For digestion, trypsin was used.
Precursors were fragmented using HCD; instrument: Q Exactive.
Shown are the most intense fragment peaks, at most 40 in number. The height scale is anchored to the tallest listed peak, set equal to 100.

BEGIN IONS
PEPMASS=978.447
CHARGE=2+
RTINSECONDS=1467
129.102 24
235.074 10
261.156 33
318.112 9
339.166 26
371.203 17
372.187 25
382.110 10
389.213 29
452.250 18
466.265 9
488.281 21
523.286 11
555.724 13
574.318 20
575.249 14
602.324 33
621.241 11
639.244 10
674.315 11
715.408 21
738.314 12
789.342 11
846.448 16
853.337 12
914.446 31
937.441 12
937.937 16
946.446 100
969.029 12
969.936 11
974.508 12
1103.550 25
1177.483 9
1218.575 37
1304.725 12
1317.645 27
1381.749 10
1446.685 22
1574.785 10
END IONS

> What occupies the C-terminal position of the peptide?
Lysine, K.

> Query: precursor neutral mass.
1954.879 Da, found by subtracting 1.00728 from the m/z and multiplying the difference by 2.

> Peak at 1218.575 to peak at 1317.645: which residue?
The gap equals 99.070 and corresponds to valine (V), which has a residue mass of 99.068.

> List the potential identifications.
M[+15.9949]SM[+15.9949]KEVDEQMLNVQNK
Confidence: almost certain
Close rivals: -

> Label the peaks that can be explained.
p-CH4SO^2 946.45, y10 1218.58, y5 602.32, y2 261.16, y3 389.21, y11 1317.65, y9 1103.55, y3-NH3 372.19, y1-H2O 129.10, y12 1446.69, y4 488.28, y6 715.41, y3-H2O 371.20, y7 846.45, b5-CH4SO 575.25, b9^2 555.72, b7 853.34, b6 738.31, y8 974.51, p-NH3^2 969.94, b7-CH4SO 789.34, b6-CH4SO 674.32, b10^2 621.24, b3 382.11, b2 235.07, y13 1574.79, b5 639.24, b10-CH4SO 1177.48, b3-CH4SO 318.11